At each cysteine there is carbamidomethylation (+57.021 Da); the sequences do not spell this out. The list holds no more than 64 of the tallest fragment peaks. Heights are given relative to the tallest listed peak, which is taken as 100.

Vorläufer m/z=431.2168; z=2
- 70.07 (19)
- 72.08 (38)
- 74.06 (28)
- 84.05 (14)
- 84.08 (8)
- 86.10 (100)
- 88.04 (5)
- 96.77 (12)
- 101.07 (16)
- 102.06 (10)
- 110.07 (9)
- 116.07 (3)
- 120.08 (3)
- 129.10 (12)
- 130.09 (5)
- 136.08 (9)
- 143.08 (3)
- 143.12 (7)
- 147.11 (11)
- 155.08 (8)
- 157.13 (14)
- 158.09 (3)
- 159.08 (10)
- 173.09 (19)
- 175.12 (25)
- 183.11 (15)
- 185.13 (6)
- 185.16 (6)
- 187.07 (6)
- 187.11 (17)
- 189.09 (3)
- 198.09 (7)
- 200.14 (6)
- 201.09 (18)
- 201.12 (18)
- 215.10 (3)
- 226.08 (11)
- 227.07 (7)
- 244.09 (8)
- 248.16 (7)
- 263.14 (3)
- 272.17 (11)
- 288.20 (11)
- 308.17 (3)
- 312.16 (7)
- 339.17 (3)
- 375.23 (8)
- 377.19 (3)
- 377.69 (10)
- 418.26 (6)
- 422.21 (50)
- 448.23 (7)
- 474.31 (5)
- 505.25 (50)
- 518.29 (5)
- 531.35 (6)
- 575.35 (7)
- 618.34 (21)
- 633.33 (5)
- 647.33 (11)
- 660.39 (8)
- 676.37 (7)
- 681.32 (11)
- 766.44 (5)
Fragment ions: 84.05 imm Q-NH3, 86.10 imm L/I, 88.04 imm D, 101.07 a1+, 158.09 y1-NH3+, 175.12 y1+, 226.08 b2-H2O+, 227.07 b2-NH3+, 244.09 b2+, 288.20 y2+, 339.17 b3-H2O+, 422.21 precursor-H2O++, 448.23 y3+, 505.25 y4+, 618.34 y5+
Possible identities: {"QDIGCLR": "99%"}
Monoisotopic mass: 860.4174 Da
Error: +1.9 ppm
Share of listed intensity explained: 42%
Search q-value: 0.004
Precursor neutral mass: 860.419 Da
Order not shown by the fragments: Q1-D2

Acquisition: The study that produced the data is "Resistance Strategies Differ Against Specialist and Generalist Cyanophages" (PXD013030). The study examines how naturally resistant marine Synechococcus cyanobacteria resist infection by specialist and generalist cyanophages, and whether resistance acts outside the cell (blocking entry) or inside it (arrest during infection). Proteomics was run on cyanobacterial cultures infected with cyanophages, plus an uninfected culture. Conditions of this sample: organism: Synechococcus; treatment: cyanophage infection. Peptides were generated by digestion with trypsin. MS/MS on Q Exactive, fragmentation by HCD.